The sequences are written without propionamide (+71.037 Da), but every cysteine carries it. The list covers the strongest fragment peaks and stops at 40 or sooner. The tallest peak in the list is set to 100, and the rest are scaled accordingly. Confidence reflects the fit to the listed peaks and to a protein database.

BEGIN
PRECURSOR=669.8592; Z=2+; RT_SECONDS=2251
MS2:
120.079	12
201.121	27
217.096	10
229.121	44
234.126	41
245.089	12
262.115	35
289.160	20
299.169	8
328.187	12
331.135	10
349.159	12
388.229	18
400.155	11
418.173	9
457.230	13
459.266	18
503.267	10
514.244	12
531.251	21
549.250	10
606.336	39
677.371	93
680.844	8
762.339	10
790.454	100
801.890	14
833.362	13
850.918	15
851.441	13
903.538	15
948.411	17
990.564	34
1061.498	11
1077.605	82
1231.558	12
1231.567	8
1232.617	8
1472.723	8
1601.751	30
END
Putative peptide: NFSSLIAFAVGGR (firm)
PTMs: none | Share of listed intensity explained: 65% | Protein match: Aspartyl aminopeptidase (dnpep, A0A8C4I9X2) | Location: 99-111 | Organism: Dicentrarchus labrax | Precursor neutral mass: 1337.704 Da | Order not fixed by the main ion series: N1-F2, G11-R13
Annotation:
790.454: y8
677.371: y7
1077.605: y11
234.126: a2
606.336: y6
262.115: b2
990.564: y10
201.121: int(SL)
531.251: b5-H2O
289.160: y3
459.266: y5
388.229: y4
903.538: y9
120.079: immonium F
245.089: b2-NH3
331.135: b3-H2O
418.173: b4-H2O

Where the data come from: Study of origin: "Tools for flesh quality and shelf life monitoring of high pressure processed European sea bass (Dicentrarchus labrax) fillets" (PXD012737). Sample: Dicentrarchus labrax. Sample conditions: run type: pooled QC. Enzyme used for proteolysis: trypsin. Instrument: TripleTOF 5600.